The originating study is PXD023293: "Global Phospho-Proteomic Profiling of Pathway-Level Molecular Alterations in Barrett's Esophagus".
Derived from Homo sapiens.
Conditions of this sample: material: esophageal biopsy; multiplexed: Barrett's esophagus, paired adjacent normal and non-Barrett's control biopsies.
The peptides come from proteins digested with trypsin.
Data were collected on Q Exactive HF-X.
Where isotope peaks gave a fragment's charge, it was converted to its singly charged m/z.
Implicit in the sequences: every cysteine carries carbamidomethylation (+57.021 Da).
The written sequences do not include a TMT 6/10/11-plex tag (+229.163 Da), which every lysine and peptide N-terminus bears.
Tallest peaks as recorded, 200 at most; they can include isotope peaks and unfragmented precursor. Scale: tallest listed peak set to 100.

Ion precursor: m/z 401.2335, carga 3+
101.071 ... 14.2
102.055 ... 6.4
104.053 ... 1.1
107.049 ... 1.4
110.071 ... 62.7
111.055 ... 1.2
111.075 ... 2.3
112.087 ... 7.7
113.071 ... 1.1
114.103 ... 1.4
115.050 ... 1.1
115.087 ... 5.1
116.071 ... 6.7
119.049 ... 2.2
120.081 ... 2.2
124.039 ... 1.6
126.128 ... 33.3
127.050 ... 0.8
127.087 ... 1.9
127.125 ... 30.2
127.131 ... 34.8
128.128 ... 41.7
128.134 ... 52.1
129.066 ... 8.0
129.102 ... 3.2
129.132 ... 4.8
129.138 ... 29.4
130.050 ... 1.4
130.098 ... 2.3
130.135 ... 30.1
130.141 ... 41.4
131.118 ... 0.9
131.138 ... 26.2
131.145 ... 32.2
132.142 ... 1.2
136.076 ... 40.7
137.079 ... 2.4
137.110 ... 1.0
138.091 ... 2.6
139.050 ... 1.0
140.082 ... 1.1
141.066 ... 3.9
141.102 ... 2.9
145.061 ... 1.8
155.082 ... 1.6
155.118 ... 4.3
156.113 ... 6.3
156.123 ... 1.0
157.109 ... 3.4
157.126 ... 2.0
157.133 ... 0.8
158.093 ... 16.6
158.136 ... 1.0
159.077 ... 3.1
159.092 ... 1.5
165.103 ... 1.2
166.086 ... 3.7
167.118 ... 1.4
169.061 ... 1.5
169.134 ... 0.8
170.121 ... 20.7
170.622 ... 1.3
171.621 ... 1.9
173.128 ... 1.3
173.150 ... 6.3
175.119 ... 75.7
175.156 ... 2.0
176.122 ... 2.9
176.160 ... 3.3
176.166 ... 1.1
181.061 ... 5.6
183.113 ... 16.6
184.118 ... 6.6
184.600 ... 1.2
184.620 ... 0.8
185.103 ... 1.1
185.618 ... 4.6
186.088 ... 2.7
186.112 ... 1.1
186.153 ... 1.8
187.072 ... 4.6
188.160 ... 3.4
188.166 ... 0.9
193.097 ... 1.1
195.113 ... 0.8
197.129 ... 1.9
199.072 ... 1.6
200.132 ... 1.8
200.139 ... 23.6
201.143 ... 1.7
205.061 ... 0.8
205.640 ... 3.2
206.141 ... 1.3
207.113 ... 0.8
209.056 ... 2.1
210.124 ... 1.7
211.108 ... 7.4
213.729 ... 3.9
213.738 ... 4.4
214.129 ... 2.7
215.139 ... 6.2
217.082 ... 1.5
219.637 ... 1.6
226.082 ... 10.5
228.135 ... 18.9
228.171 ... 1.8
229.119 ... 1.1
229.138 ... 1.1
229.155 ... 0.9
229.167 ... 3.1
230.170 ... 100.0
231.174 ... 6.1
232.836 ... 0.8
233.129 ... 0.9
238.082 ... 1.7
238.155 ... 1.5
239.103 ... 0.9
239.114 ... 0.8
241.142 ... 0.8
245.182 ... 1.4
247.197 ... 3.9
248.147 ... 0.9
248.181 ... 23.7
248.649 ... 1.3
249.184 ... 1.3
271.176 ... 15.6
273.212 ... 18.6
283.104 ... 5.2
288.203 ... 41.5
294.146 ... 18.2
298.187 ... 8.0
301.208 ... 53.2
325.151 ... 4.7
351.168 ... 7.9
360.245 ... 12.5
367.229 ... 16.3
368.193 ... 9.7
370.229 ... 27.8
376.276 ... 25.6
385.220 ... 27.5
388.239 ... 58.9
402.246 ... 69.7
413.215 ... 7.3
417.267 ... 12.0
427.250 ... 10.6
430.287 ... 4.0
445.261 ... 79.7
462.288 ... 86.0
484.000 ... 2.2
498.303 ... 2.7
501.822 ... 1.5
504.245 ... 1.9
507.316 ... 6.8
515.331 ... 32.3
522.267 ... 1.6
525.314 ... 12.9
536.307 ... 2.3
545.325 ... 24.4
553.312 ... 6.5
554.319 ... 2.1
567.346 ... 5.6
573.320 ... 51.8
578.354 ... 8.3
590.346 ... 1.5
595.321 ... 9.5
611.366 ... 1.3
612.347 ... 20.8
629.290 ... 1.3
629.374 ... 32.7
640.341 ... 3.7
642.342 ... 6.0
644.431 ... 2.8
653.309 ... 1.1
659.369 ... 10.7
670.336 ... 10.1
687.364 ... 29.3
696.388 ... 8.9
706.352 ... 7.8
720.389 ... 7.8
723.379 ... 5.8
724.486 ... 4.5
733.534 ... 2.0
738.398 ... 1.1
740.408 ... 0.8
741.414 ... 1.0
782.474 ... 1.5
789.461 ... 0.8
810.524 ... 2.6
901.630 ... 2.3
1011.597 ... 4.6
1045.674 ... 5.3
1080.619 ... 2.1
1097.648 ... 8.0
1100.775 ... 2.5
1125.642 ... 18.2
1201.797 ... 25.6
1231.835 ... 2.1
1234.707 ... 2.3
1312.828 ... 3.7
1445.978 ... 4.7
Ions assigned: [(101.071, "imm(Q)"), (112.087, "imm(R-17)"), (126.128, "reporter ion"), (127.050, "internal-SG-18"), (127.125, "reporter ion"), (127.131, "reporter ion"), (128.128, "reporter ion"), (128.134, "reporter ion"), (129.132, "reporter ion"), (129.138, "reporter ion"), (130.135, "reporter ion"), (130.141, "reporter ion"), (131.138, "reporter ion"), (131.145, "reporter ion"), (132.142, "reporter ion M+1"), (145.061, "internal-SG"), (157.109, "y1-18"), (158.093, "y1-17"), (175.119, "y1"), (176.122, "y1 M+1"), (186.088, "internal-GQ"), (200.139, "internal-NL-28"), (201.143, "internal-NL-28 M+1"), (228.135, "internal-NL"), (229.138, "internal-NL M+1"), (230.170, "tag ion"), (231.174, "tag ion M+1"), (271.176, "y2-17"), (273.212, "a1"), (288.203, "y2"), (301.208, "b1"), (360.245, "a2"), (370.229, "b2-18"), (385.220, "y3-17"), (388.239, "b2"), (413.215, "internal-GQNL"), (417.267, "a3"), (427.250, "b3-18"), (445.261, "b3"), (498.303, "y4-17"), (515.331, "y4"), (545.325, "a4"), (573.320, "b4"), (612.347, "y5-17"), (629.374, "y5"), (659.369, "a5"), (670.336, "b5-17"), (687.364, "b5"), (740.408, "y6-17")]
Candidate peptides:
* ASGQNLNLR - confident
Theoretical neutral mass: 1200.6778 Da; Error: +0.7 ppm; Bonds covered: 7 of 8; Protein match: Protein-glutamine gamma-glutamyltransferase K (TGM1, P22735); Protein positions: 200-208; Protein's organism: Homo sapiens; Stretches of unproven order: L6-N7